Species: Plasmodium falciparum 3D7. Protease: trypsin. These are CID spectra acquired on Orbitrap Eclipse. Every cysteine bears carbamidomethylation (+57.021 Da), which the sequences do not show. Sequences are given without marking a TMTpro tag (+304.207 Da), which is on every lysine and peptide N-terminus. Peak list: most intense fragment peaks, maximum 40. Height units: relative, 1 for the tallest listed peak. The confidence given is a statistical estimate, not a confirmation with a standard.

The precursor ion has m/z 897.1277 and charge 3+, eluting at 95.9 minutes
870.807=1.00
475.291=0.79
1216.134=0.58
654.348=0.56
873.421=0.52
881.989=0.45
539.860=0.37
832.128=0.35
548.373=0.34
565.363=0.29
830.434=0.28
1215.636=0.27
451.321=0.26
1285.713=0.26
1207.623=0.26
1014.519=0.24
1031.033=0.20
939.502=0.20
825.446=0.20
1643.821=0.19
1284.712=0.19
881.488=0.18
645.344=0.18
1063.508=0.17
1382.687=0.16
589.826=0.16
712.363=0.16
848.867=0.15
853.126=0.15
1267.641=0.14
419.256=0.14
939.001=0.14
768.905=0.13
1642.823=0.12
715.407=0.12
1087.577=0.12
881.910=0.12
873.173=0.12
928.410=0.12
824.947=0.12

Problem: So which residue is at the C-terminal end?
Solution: Lysine [K].

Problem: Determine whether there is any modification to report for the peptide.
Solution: Yes. On the peptide: phosphorylation on S4.

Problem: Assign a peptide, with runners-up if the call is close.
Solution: NINS[Phospho]DIIIDENDIRDNK
Reliability: almost certain

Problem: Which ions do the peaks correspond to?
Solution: 451.321 (y(1) +K), 565.363 (y(2) +N), 475.291 (y(5)++ +IRD), 589.826 (y(7)++ +ND), 654.348 (y(8)++ +E), 824.947 (y(11)++ +IID), 881.488 (y(12)++ +I), 939.001 (y(13)++ +D), 419.256 (b(1) +N), 928.410 (b(5)), 1382.687 (b(9)), 645.344 (y(8)-H2O++), 715.407 (b(4)-H3PO4), 830.434 (b(5)-H3PO4), 1284.712 (b(9)-H3PO4), 1642.823 (b(12)-H3PO4), 825.446 (y(11)++ M+1), 939.502 (y(13)++ M+1), 1285.713 (b(9)-H3PO4 M+1), 1643.821 (b(12)-H3PO4 M+1)

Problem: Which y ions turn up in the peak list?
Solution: y1, y2, y5, y7, y8, y11, y12 and y13.

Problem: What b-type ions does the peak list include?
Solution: b1, b5 and b9.

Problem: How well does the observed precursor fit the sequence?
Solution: A theoretical m/z of 897.1278 puts the error at -0.2 ppm.